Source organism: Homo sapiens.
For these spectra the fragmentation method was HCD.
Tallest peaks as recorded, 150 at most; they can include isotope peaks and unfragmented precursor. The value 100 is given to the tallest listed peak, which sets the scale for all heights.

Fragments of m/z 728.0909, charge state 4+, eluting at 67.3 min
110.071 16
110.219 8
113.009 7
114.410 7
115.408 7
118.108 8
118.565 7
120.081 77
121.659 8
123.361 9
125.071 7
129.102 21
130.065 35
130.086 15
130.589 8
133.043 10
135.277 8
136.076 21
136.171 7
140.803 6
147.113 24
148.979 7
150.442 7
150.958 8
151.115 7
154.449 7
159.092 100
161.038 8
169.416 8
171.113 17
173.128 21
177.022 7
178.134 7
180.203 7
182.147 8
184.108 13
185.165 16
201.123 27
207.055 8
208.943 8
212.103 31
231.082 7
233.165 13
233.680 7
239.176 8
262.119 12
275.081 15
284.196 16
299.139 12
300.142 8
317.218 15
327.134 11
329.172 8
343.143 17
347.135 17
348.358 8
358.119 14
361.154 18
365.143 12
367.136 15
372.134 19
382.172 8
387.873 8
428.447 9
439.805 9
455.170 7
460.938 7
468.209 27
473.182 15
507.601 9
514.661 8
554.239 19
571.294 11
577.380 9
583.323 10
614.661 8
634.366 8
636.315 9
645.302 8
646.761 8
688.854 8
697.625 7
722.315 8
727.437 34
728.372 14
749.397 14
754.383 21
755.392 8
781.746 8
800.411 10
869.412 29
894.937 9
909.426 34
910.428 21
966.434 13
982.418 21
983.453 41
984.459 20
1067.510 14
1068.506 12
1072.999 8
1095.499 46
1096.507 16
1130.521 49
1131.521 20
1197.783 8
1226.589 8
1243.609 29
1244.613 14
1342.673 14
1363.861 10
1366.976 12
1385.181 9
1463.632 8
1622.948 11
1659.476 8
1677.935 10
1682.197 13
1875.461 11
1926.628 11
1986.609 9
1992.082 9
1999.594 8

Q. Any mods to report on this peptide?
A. Yes, it bears carbamidomethylation on C8, carbamidomethylation on C12 and deamidation on N18.

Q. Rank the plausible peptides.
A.
* LGLVNHDC[Carbamidomethyl]WPNC[Carbamidomethyl]TVIFNN[Deamidated]GNHEAVK	98%

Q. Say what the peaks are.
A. 110.07 -> H immonium, 120.08 -> F immonium, 129.10 -> y1-H2O+, 130.09 -> y1-NH3+, 133.04 -> C(cam) immonium, 147.11 -> y1+, 159.09 -> W immonium, 171.11 -> b2+, 284.20 -> b3+, 317.22 -> y3+, 343.14 -> internal C[Carbamidomethyl]TV-H2O, 361.15 -> internal C[Carbamidomethyl]TV, 367.14 -> internal NHD, 372.13 -> internal PNC[Carbamidomethyl], 473.18 -> internal PNC[Carbamidomethyl]T, 583.32 -> y5+, 634.37 -> b6+, 749.40 -> b7+, 754.38 -> y7+, 755.39 -> y7+ isotope, 869.41 -> y8+, 909.43 -> b8+, 910.43 -> b8+ isotope, 966.43 -> y9-NH3+, 983.45 -> y9+, 984.46 -> y9+ isotope, 1067.51 -> a9+, 1068.51 -> a9+ isotope, 1095.50 -> b9+, 1096.51 -> b9+ isotope, 1130.52 -> y10+, 1131.52 -> y10+ isotope, 1226.59 -> y11-NH3+, 1243.61 -> y11+, 1244.61 -> y11+ isotope, 1342.67 -> y12+

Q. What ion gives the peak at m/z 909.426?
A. Peak at m/z 909.426, assigned b8+: the first 8 residues (LGLVNHDC), charge 1+.

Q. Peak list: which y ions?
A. y1, y3, y5, y7, y8, y9, y10, y11 and y12.

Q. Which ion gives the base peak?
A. That's W immonium at m/z 159.092, in other words the immonium ion of tryptophan.